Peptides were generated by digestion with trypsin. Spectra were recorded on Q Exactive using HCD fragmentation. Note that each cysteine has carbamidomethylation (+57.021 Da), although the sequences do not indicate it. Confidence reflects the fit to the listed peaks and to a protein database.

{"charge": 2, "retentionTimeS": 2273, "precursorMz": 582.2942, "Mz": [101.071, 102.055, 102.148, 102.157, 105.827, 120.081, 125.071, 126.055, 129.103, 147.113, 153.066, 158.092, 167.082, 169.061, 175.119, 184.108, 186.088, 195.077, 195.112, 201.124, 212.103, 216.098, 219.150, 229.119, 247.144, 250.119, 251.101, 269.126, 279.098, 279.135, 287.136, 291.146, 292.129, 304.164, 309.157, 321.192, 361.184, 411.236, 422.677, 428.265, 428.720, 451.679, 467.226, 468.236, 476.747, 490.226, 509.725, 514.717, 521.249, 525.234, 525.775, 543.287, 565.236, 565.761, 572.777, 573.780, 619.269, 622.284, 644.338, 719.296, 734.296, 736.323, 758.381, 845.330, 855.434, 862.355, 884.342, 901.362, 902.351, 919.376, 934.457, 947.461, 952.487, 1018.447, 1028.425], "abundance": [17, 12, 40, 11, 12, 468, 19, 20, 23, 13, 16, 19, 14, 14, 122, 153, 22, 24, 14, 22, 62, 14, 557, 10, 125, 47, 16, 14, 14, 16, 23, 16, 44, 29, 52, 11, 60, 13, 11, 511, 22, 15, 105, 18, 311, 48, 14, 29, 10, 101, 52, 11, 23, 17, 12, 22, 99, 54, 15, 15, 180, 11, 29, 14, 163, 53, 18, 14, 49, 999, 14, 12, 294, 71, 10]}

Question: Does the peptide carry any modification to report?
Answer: No reportable modification.

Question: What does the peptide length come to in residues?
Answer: Peptide length = 11 residues.

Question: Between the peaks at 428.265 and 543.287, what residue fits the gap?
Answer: Observed difference: 115.022. Matching residue: aspartate (D). Residue mass: 115.027.

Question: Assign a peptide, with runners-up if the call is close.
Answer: NPPPNTDPGVR
Chance of being right: 99%
Runners-up: n/a

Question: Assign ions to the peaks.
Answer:
ion	m/z
y1-NH3	158.092
y1	175.119
a2	184.108
b2-NH3	195.077
b2	212.103
b3-H2O	291.146
b3-NH3	292.129
b3	309.157
y4-NH3	411.236
y4	428.265
y9-NH3++	468.236
y9++	476.747
int. PPNTD	525.234
y5	543.287
parent-NH3++	573.780
int. PPPNTD	622.284
y6	644.338
b7-NH3	719.296
b7	736.323
y7	758.381
y8	855.434
y9	952.487
Likely also present: FVGQDEEGER, 2+, precursor 583.26. Ions: b2 247.144, b3 304.164, y3 361.184, y4 490.226, y5 619.269, y6 734.296, b8 862.355, y8 919.376, y9 1018.447